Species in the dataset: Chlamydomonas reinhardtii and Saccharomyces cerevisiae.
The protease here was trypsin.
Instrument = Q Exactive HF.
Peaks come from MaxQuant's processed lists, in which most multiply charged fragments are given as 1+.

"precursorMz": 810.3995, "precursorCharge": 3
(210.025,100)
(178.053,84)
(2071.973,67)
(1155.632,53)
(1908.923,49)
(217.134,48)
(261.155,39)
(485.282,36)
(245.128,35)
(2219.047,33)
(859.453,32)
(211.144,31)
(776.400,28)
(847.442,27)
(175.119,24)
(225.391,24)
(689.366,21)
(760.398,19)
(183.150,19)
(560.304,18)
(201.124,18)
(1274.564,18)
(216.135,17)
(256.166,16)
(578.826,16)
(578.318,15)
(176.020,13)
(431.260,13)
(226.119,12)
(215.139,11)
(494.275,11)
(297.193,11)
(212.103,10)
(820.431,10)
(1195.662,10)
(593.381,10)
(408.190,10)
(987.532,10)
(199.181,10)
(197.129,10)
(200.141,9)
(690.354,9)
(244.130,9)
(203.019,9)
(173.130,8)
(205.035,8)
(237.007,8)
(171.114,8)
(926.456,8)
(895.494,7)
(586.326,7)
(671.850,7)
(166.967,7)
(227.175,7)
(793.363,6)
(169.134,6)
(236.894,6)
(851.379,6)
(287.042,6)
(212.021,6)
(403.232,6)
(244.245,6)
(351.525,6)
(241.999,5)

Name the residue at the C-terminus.
The residue is lysine (K).

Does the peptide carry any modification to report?
Nope.

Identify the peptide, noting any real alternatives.
IPFYGSYTETDPAKVAEEGINK
Chance of being right: 0.99
Alternatives: none close

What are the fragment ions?
171.114 → int. VA
183.150 → a2
200.141 → int. AK
211.144 → b2
216.135 → y4^2
217.134 → int. PF-CO
244.130 → y2-NH3
245.128 → int. PF
261.155 → y2
297.193 → int. PAK
408.190 → int. PFY
431.260 → y4
485.282 → y9-H2O^2
494.275 → y9^2
560.304 → y5
578.318 → y11^2
760.398 → y7
859.453 → y8
926.456 → y17^2
987.532 → y9
1155.632 → y11
1274.564 → b11
1908.923 → y18
2071.973 → y19
2219.047 → y20